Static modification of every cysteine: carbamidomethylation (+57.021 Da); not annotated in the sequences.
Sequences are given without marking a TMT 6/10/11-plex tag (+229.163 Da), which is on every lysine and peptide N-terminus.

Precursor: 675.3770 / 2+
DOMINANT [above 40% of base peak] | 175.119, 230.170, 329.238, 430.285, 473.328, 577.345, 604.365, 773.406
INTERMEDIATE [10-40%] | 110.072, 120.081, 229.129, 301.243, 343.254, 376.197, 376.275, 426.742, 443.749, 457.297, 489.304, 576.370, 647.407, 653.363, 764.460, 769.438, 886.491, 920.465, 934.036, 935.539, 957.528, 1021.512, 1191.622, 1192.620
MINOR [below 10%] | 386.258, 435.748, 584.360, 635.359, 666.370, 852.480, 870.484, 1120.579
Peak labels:
m/z 230.170: intact tag
m/z 577.345: y5+
m/z 773.406: b5+
m/z 430.285: b2+
m/z 329.238: b1+
m/z 175.119: y1+
m/z 301.243: a1+
m/z 920.465: y8+
m/z 1021.512: y9+
m/z 120.081: imm F
m/z 957.528: b7+
m/z 229.129: y2-NH3+
m/z 376.197: y3-NH3+
m/z 886.491: b6+
m/z 666.370: precursor-H2O++
Leading candidate: VTPMDIAFAR
Conf.: almost certain
Modifications: only the fixed ones; Formula: C58[13C]4H101N14[15N]O16S; Theoretical neutral mass: 1348.7376 Da; Precursor error: +1.4 ppm; Backbone bonds with an ion: 6 of 9; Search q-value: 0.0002; Neutral mass: 1348.739 Da
Probably mixed in: LSPGGQTLLTETIDNYPGHPK [z=4] - y1+ 376.275, y2+ 473.328, b4+ 584.360, y5+ 764.460, b6+ 769.438, b7+ 870.484

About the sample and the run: Material from Oceanidesulfovibrio marinus was analysed. Sample details: run type: fraction series; strain: CS1; material: cells. Protein digestion was performed with trypsin. Fragmentation: HCD; instrument: Q Exactive Plus.